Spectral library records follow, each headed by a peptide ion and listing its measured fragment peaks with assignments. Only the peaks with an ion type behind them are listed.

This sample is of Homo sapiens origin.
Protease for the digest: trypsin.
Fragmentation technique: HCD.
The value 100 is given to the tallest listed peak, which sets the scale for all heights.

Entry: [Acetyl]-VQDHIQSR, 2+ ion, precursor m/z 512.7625
114.092  100.0 a1
503.756  92.1 precursor-H2O 2+
755.378  87.5 y6
640.351  46.8 y5
390.209  31.1 y3
503.292  27.4 y4
320.679  20.6 y5 2+
433.709  20.5 y7-NH3 2+
883.435  19.6 y7
252.134  18.2 b2-H2O
110.072  14.7 imm(H)
270.144  14.1 b2
433.217  12.2 y7-H2O 2+
262.150  12.2 y2
378.193  11.5 y6 2+
522.230  11.3 b4
86.097  10.7 imm(L/I)
866.412  10.1 y7-NH3
442.222  9.8 y7 2+
175.119  8.6 y1
101.071  8.3 imm(Q)
242.149  8.1 a2
385.170  7.8 b3
494.234  6.3 a4
84.045  6.0 imm(Q-NH3)
72.081  5.6 imm(V)
635.314  5.4 b5
253.092  3.2 internal DH
Confidence: high, 99%

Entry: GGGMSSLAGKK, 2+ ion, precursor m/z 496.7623
690.411  100.0 y7
104.053  36.6 imm(M)
129.102  27.1 y1-H2O
172.071  26.1 b3
147.112  25.1 y1
603.378  24.6 y6
468.253  16.9 y10 2+
332.228  14.2 y3
115.050  13.9 b2
130.086  13.5 y1-NH3
403.265  12.7 y4
186.123  11.9 internal GK
439.740  11.6 y9 2+
516.347  11.4 y5
821.445  11.4 y8
257.160  9.0 internal AGK
878.469  8.8 y9
275.206  3.5 y2
303.110  3.4 b4
390.146  3.3 b5
672.401  3.2 y7-H2O
Confidence: high, 99%

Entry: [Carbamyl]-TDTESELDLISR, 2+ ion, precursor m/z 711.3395
932.501  100.0 y8
1061.543  35.3 y9
716.427  34.8 y6
262.150  32.6 y2
343.124  31.3 b3-H2O
603.345  31.2 y5
845.470  27.6 y7
472.167  23.7 b4-H2O
488.319  21.2 y4
375.233  17.4 y3
242.076  15.1 b2-H2O
1277.621  13.5 y11
300.118  12.7 internal TES-H2O
361.134  12.6 b3
1162.592  12.4 y10
217.082  12.3 internal DT
189.086  10.2 internal DT-CO
490.176  9.8 b4
199.071  9.4 internal DT-H2O
1043.532  8.6 y9-H2O
688.236  7.6 b6-H2O
231.096  6.6 internal TE
213.086  6.3 internal TE-H2O
914.487  6.1 y8-H2O
318.127  5.5 internal TES
559.197  5.5 b5-H2O
572.793  5.1 y10-H2O 2+
333.139  5.0 a3
Confidence: high, 99%

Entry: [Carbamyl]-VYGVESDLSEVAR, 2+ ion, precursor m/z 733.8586
1005.481  100.0 y9
363.165  62.8 b3
876.439  56.2 y8
1161.572  42.2 y11
306.144  25.5 b2
561.298  22.0 y5
674.381  21.4 y6
789.407  20.6 y7
1324.633  19.4 y12
320.160  18.0 internal YGV
221.091  15.0 internal YG
1104.551  15.0 y10
987.471  12.7 y9-H2O
449.201  10.8 internal YGVE
246.156  9.6 y2
462.233  8.9 b4
474.266  8.6 y4
345.224  8.1 y3
300.155  5.6 internal EVA
229.117  4.8 internal VE
662.821  3.7 y12 2+
286.139  3.7 internal GVE
201.122  2.5 internal LS
1143.569  2.4 y11-H2O
Confidence: high, 99%

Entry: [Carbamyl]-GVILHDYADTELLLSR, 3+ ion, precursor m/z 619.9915
488.318  100.0 y4
375.234  96.9 y3
601.402  90.3 y5
262.150  35.1 y2
1027.479  33.1 b9
730.445  31.2 y6
841.417  27.3 b7
912.451  26.6 b8
1257.573  26.4 b11
200.103  19.6 b2
563.329  17.5 b5
1110.517  17.4 b10-H2O
231.097  17.1 internal TE
313.187  16.2 b3
678.358  15.0 b6
831.498  14.4 y7
213.086  13.0 internal TE-H2O
1239.556  11.5 b11-H2O
203.102  10.4 internal TE-CO
Confidence: high, 99%